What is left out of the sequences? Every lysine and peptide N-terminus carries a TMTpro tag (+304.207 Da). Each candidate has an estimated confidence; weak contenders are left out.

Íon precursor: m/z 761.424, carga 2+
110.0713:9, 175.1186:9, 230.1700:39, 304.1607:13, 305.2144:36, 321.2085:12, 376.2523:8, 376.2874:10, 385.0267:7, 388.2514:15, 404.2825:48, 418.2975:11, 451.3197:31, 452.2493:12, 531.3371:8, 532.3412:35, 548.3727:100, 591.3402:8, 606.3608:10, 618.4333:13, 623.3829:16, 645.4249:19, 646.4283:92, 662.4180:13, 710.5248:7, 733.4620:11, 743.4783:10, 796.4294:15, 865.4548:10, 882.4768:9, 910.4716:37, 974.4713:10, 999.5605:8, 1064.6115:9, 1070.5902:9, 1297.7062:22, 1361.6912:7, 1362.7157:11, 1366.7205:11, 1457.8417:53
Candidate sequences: {"M(+15.99)AFW(+3.99)NPK": "90%"}
Chemical formula: C58[13C]14H110N12[15N]4O17S; Calculated monoisotopic mass: 1520.8307 Da; Matched intensity: 35%; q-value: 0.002; Residues the ladder does not order: F3-W4
Interpreted peaks:
* 451.3197 = y1
* 548.3727 = y2
* 662.4180 = y3
* 999.5605 = y5
* 1070.5902 = y6
* 452.2493 = b1
* 974.4713 = b5
* 606.3608 = b3-CH4SO
* 796.4294 = b4-CH4SO
* 910.4716 = b5-CH4SO
* 305.2144 = tag ion

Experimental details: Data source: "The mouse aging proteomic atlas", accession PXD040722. The material is from Mus musculus. The sample: strain: C57BL/6J; genotype: wild type; mixed in run: ages 6, 15, 24 and 30 months. The digestion used trypsin. Instrument | Orbitrap Fusion Lumos.